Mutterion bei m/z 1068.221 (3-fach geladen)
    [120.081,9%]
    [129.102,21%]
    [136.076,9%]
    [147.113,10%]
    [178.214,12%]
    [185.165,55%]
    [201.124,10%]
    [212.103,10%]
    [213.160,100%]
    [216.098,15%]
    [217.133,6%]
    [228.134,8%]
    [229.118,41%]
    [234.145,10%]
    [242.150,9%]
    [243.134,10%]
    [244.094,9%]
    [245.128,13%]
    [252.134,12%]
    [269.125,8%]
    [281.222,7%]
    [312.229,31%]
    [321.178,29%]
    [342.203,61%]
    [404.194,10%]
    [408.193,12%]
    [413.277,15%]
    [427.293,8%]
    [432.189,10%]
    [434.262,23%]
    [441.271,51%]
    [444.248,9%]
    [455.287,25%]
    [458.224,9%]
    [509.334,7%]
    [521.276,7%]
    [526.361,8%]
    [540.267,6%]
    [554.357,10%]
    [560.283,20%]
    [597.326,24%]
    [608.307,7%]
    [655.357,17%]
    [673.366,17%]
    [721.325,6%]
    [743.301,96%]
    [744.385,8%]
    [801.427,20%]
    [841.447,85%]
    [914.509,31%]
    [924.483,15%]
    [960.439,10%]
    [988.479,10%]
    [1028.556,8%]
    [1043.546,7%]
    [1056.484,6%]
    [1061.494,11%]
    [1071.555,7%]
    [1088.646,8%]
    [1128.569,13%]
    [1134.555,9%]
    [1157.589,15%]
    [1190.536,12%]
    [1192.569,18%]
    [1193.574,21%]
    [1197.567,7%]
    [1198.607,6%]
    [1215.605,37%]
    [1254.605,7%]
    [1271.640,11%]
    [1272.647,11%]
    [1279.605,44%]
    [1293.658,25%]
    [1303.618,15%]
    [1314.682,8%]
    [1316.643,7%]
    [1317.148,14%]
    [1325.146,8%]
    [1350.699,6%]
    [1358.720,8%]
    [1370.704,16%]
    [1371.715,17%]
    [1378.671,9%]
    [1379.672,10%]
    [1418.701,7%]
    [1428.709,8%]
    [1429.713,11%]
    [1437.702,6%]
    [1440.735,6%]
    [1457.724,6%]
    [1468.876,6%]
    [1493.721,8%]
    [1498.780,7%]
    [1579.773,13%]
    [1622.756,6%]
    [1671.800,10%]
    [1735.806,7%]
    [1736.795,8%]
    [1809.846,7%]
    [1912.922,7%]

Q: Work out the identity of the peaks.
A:
y1 +K	147.113
y2 +S	234.145
y3 +S	321.178
y4 +L	434.262
y5 +Y	597.326
y7 +PF	841.447
y8 +M[Oxidation]	988.479
y10 +GF	1192.569
y11 +S	1279.605
y12 +V	1378.671
y15 +NEN	1735.806
y23++	1325.146
b2 +VL	213.160
b3 +V	312.229
b4 +E	441.271
b5 +L	554.357
y1-H2O	129.102
y8-CH4SO	924.483
y9-CH4SO	1071.555
y10-CH4SO	1128.569
y11-CH4SO	1215.605
y12-CH4SO	1314.682
y13-CH4SO	1428.709
y15-CH4SO	1671.800
y17-CH4SO	1912.922
y23-NH3++	1316.643
y25-NH3++	1437.702
a2	185.165
a4	413.277
a5	526.361
int PNG	269.125
int LVE	342.203
int PFY	408.193
int PNGY	432.189
int LVEL	455.287
int PFYL	521.276
int PNGYK	560.283
int PFYLS	608.307
int PNGYKI	673.366
immonium F	120.081
immonium Y	136.076
y10 isotope	1193.574
y23-NH3++ isotope	1317.148
y12 isotope	1379.672
y13-CH4SO isotope	1429.713
y15 isotope	1736.795

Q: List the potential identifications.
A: VLVELPNGYKIQINENVSGFM[Oxidation]PFYLSSK
Confidence: 0.99

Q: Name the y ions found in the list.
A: y1, y2, y3, y4, y5, y7, y8, y10, y11, y12, y15 and y23.

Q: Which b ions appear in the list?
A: b2, b3, b4 and b5.

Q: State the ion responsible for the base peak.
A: m/z 213.160 is due to b2, that is, the first 2 residues (VL), charge 1+.